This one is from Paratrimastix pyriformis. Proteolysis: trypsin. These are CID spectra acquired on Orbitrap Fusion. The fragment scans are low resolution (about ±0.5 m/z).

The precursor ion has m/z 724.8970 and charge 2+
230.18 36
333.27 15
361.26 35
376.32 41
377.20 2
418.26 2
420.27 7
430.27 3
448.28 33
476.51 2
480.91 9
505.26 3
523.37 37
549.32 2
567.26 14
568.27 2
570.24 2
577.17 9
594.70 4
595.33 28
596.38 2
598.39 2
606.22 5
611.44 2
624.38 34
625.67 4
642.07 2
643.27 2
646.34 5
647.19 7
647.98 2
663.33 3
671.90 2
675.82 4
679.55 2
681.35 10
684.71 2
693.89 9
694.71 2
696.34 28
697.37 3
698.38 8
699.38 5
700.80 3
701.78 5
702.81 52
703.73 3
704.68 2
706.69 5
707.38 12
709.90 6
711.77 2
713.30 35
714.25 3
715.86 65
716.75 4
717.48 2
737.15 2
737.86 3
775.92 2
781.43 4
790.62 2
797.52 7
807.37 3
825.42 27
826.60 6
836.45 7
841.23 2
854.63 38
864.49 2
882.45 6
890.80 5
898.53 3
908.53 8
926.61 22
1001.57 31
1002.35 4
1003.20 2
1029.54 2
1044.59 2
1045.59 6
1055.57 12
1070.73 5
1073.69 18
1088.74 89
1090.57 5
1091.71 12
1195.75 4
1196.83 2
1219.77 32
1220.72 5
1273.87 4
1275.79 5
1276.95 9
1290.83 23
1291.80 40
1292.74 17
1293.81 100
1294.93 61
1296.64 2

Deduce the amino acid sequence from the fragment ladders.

The precursor appears at m/z 724.8970 with charge 2+; its neutral mass is 1447.779 Da.

y series, C-terminal end first, starting from the mass of water plus a proton (19.018):
y1 376.32: +357.30 = K(+229.16)
y2 523.37: +147.05 = F
y3 624.38: +101.01 = T
y5 854.63: +230.25 = a gap that may be D + D, or E + T, or M + V (this step gives no order)
y6 1001.57: +146.94 = F
y7 1088.74: +87.17 = S
How far from the last y ion to MH+? 360.05 = M with the terminal +229.16

The b series is read from the N-terminus and starts from a proton (1.007):
b1 361.26: +360.25 = M with the terminal +229.16
b2 448.28: +87.02 = S
b3 595.33: +147.05 = F
b5 825.42: +230.09 = a gap that may be D + D, or E + T, or M + V (this step gives no order)
b6 926.61: +101.19 = T
b7 1073.69: +147.08 = F
From the last b ion up to MH+ less water: 357.09 = K(+229.16)

So far the sequence reads [TMT6plex]-MSF(230.09 Da)TFK[TMT6plex], with masses in place of the unread parts.

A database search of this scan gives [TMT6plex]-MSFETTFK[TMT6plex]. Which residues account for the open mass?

The gap of 230.09 is ET, calculated 230.090.
Peptide mass: 1447.779 Da (calculated).

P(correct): 0.99
Assigned peaks:
a1 333.27
b1 361.26
y1 376.32
y1+i 377.20
a2 420.27
b2-H2O 430.27
b2 448.28
y2 523.37
a3 567.26
b3 595.33
b3+i 596.38
y3 624.38
y4-H2O or b4-NH3 707.38
parent-H2O^2 715.86
b5-H2O 807.37
b5 825.42
b5+i 826.60
y5-H2O 836.45
y5 854.63
a6 898.53
b6-H2O 908.53
b6 926.61
y6 1001.57
a7 1045.59
b7-H2O 1055.57
b7 1073.69
y7 1088.74